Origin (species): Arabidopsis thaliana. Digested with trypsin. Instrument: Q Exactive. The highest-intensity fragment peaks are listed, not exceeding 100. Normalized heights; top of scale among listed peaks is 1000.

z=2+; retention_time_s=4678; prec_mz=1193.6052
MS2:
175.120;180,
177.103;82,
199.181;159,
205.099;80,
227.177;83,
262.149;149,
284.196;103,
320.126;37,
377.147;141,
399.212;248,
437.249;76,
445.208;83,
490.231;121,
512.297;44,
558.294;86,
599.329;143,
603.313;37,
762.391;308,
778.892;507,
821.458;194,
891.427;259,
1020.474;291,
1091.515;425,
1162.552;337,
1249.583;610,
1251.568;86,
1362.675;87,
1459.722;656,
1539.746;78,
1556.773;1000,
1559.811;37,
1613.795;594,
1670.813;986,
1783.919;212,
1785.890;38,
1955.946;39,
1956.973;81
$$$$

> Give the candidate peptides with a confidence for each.
LLGFGDLGGPPLSAAEEYSLHSR
Estimated probability: 99%

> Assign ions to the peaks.
175.120 [y1], 262.149 [y2], 399.212 [y3], 512.297 [y4], 599.329 [y5], 762.391 [y6], 891.427 [y7], 1020.474 [y8], 1091.515 [y9], 1162.552 [y10], 1249.583 [y11], 1362.675 [y12], 1459.722 [y13], 1556.773 [y14], 778.892 [y14(2+)], 1613.795 [y15], 1670.813 [y16], 1783.919 [y17], 1955.946 [y19], 227.177 [b2], 284.196 [b3], 603.313 [b6], 1539.746 [y14-NH3], 199.181 [a2], 177.103 [int GF-CO], 205.099 [int GF], 320.126 [int FGD], 377.147 [int GFGD]

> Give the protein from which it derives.
Appr-1-p processing enzyme family protein (At1g69340, Q94JV1), residues 359 to 381; number of other genes with the same peptide: 2.